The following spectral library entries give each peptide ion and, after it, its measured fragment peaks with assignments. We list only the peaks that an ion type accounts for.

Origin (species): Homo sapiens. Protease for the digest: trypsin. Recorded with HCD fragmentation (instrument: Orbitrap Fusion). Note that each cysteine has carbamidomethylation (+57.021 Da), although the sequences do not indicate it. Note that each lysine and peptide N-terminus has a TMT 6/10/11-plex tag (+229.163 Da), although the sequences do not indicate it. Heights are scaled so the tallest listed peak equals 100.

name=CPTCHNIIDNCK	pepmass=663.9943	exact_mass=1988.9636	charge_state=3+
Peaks
133.043|11 C(cam) immonium
200.139|9 int(NI-CO)
228.136|3 int(NI)
230.170|36 whole tag
252.110|11 int(HN)
362.204|4 a1
376.273|18 y1
390.200|23 b1
412.137|4 int(CHN)
443.198|32 b5^2+
491.709|3 b6-NH3^2+
500.219|100 b6^2+
536.309|15 y2
556.765|5 b7^2+
560.300|3 a3
570.289|7 b3-H2O
588.298|20 b3
633.314|3 y3-NH3
650.351|29 y3
720.334|21 a4
748.331|75 b4
765.373|38 y4
857.393|4 a5
878.460|39 y5
885.398|7 b5
991.551|12 y6
999.434|4 b6
1105.585|4 y7
Estimated probability: 0.99

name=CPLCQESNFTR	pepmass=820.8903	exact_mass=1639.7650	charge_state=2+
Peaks
120.080|7 F immonium
133.043|5 C(cam) immonium
175.119|17 y1
230.170|100 whole tag
259.140|4 y2-NH3
362.205|31 a1
390.201|29 b1
600.333|9 b3
624.307|8 y5
732.373|4 a4
760.356|4 b4
881.411|4 y7
1041.439|5 y8
1154.512|4 y9
1218.537|5 b8
1234.564|4 y10-NH3
1251.579|23 y10
1466.642|4 b10
Estimated probability: 0.99

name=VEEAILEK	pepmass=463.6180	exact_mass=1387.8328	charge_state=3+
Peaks
215.139|7 int(LE-CO)
230.169|35 whole tag
243.135|2 int(LE)
244.158|4 y2-H2O^2+
301.243|5 a1
329.236|10 b1
376.275|65 y1
458.280|21 b2
487.309|10 y2-H2O
505.318|77 y2
559.326|17 a3
587.322|80 b3
618.402|45 y3
630.365|24 a4
658.359|100 b4
743.448|11 a5
771.442|22 b5
802.527|2 y5
Estimated probability: 0.99

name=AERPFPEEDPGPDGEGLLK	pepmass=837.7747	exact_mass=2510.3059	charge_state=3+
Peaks
155.081|4 int(PG)
185.092|3 int(DP-CO)
213.087|6 int(DP)
227.102|4 int(PE)
230.169|36 whole tag
270.108|6 int(DPG)
301.208|5 b1
367.160|9 int(DPGP)
376.274|39 y1
430.247|6 b2
471.169|10 int(PEED)
489.359|24 y2
528.785|9 b7^2+
553.222|3 int(PGPDGE)
569.329|8 b3-NH3
586.347|6 b3
593.311|7 b8^2+
602.443|6 y3
606.343|7 y10^2+
641.814|6 b9-H2O^2+
650.820|100 b9^2+
659.463|27 y4
727.862|6 b11^2+
788.504|5 y5
813.441|16 b5-NH3
830.468|3 b5
833.896|12 b13^2+
845.526|30 y6
926.933|4 b15^2+
955.446|5 b16^2+
960.557|7 y7
1056.563|9 b7
1057.594|13 y8
1114.629|10 y9
1168.583|3 b8-NH3
1185.601|7 b8
1211.681|32 y10
1283.603|8 b9-NH3
1300.632|37 b9
1454.701|5 b11
1455.729|3 y12
Estimated probability: 0.99

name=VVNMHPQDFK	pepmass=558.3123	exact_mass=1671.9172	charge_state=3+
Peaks
120.081|8 F immonium
198.123|9 int(PQ-CO)
226.119|18 int(PQ)
230.170|52 whole tag
301.241|12 a1
329.237|23 b1
341.145|12 int(PQD)
374.710|8 y4-H2O^2+
376.274|24 y1
405.726|8 b5^2+
428.306|20 b2
432.244|14 y5^2+
514.355|7 a3
523.343|63 y2
542.348|100 b3
638.367|40 y3
645.396|34 a4
673.385|60 b4
749.400|12 y4-NH3
766.426|22 y4
782.447|22 a5
810.448|16 b5
863.474|36 y5
Estimated probability: 0.99

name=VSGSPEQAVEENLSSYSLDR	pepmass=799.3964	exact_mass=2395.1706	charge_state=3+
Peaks
136.075|12 Y immonium
171.112|7 int(AV)
175.118|48 y1
199.106|7 int(PE-CO)
201.123|7 int(LS)
227.102|26 int(PE)
229.118|8 int(VE)
230.169|48 whole tag
244.093|6 int(EN)
273.117|6 y2-NH3
329.238|8 b1
473.292|10 b3
490.263|11 y4
532.328|11 a4
542.311|20 b4-H2O
560.322|100 b4
653.323|7 y5
740.353|17 y6
758.423|10 a6
786.418|50 b6
827.387|46 y7
886.480|7 a7
896.467|20 b7-H2O
914.479|27 b7
940.473|15 y8
985.514|34 b8
1054.514|17 y9
1084.577|9 b9
1183.551|16 y10
1295.578|9 y11-NH3
1312.597|28 y11
1411.670|8 y12
Estimated probability: 0.99